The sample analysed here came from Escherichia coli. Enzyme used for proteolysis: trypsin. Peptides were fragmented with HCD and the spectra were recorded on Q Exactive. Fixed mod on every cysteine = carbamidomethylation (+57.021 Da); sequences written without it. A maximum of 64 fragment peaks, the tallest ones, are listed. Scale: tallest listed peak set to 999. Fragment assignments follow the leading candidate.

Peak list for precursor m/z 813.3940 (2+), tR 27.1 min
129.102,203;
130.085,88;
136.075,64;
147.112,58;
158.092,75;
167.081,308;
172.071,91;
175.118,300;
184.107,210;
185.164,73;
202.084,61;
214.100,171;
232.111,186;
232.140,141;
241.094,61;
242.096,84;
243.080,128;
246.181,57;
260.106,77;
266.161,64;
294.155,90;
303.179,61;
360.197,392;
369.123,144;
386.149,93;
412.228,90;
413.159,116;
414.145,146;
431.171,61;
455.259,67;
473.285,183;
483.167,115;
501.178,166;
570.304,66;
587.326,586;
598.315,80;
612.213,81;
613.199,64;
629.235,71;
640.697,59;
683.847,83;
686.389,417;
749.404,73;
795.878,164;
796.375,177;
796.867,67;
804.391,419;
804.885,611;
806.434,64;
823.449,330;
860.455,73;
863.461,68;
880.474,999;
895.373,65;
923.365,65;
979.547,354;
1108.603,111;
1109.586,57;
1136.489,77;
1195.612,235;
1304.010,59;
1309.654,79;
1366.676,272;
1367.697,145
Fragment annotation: y9 at 880.474, parent-NH3^2 at 804.885, y6 at 587.326, parent-H2O^2 at 804.391, y7 at 686.389, y4 at 360.197, y10 at 979.547, y8 at 823.449, y1 at 175.118, y14 at 1366.676, y12 at 1195.612, a2 at 232.111, y5 at 473.285, b5-NH3 at 501.178, b4-NH3 at 414.145, y2 at 232.140, b2-NH3 at 243.080, b4-H2O at 413.159, y11 at 1108.603, int(GN) at 172.071, y8^2 at 412.228, int(VGH) at 294.155, b2-H2O at 242.096, y14^2 at 683.847, y12^2 at 598.315, y13 at 1309.654, b2 at 260.106, b11-NH3 at 1136.489, y1-NH3 at 158.092, b6-H2O at 629.235, y9-NH3 at 863.461, y6-NH3 at 570.304, b9-NH3 at 923.365, y8-NH3 at 806.434, y3 at 303.179, b4 at 431.171, int(NS) at 202.084
Putative IDs:
* QMGNSEVGHVNLGAGR	confident
Modifications: none | Elemental formula: C65H108N24O23S | Monoisotopic mass: 1624.7740 Da | Intensity explained: 72% | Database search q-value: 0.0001 | Protein match: 2,3-bisphosphoglycerate-independent phosphoglycerate mutase (gpmI, Q8XDE9) | Location: 60-75